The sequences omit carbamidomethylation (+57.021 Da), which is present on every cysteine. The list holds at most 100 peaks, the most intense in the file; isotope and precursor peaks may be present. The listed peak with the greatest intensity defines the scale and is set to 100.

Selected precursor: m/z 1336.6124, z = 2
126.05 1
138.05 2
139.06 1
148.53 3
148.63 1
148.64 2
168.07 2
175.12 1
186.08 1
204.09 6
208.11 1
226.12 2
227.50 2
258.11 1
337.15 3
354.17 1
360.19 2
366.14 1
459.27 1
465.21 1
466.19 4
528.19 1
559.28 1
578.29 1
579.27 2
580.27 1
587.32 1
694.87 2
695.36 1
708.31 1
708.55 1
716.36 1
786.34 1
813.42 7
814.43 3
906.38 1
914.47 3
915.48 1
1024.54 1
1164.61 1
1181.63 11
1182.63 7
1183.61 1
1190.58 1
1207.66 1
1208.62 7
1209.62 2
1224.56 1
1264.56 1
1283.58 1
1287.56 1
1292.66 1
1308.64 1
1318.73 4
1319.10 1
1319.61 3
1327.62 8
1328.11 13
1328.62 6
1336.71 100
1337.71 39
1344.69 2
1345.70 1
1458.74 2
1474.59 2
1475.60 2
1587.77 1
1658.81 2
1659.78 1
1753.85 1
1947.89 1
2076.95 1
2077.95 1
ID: QPQEIECEAENYPGLTPEQVGQR
Reliability: near certain
Other contenders: none
Mods: only the fixed ones; Molecular formula: C112H174N32O42S; Theoretical neutral mass: 2671.2184 Da; Share of listed intensity explained: 34%; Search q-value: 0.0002
Peak identities: [(175.12, "y1"), (208.11, "b2-H2O"), (226.12, "b2"), (258.11, "int(QE)"), (337.15, "b3-NH3"), (354.17, "b3"), (360.19, "y3"), (459.27, "y4"), (465.21, "b4-H2O"), (466.19, "b4-NH3"), (578.29, "b5-H2O"), (579.27, "b5-NH3"), (580.27, "b5-NH3 iso1"), (587.32, "y5"), (708.31, "b6-NH3"), (716.36, "y6"), (813.42, "y7"), (814.43, "y7 iso1"), (914.47, "y8"), (915.48, "y8 iso1"), (1164.61, "y11-NH3"), (1181.63, "y11"), (1182.63, "y11 iso1"), (1327.62, "precursor-H2O 2+"), (1328.11, "precursor-H2O 2+ iso1"), (1328.62, "precursor-H2O 2+ iso2"), (1344.69, "y12"), (1345.70, "y12 iso1"), (1458.74, "y13"), (1474.59, "b12-NH3"), (1475.60, "b12-NH3 iso1"), (1587.77, "y14"), (1658.81, "y15"), (1947.89, "y17"), (2076.95, "y18"), (2077.95, "y18 iso1")]

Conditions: Origin (species): Bos taurus. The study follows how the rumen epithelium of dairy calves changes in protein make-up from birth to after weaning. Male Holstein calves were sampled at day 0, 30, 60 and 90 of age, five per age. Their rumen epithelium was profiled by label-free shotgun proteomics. Experimental condition: strain: Holstein; material: rumen epithelium. For digestion, trypsin was used. Instrument: Q Exactive HF; fragmentation: HCD.